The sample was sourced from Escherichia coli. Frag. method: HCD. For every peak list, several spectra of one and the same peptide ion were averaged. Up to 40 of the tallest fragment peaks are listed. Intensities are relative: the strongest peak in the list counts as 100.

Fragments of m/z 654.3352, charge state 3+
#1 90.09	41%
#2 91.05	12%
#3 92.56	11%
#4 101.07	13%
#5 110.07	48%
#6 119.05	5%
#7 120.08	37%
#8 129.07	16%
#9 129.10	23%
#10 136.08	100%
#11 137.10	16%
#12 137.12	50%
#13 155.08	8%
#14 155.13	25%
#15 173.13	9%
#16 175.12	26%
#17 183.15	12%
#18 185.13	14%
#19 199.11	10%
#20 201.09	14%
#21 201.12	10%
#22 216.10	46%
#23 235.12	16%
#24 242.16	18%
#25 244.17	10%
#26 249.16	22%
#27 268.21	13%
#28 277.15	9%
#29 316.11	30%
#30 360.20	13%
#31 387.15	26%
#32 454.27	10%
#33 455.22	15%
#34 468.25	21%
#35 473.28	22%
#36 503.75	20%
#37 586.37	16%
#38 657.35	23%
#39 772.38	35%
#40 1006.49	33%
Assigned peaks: 244.17 [y2 +PK]; 657.35 [y6]; 772.38 [y7 +N[Deamidated]]; 455.22 [y8++ +H]; 1006.49 [y9 +P]; 503.75 [y9++]; 216.10 [b2 +TN]; 129.10 [y1-H2O]; 110.07 [immonium H]
Hits: {"TNITDVTPIPHN[Deamidated]GCRPPK": "90%"}
Mods: deamidation on N12 | Intensity explained: 28% | Protein: Small ribosomal subunit protein uS11 (rpsK, P0A7R9)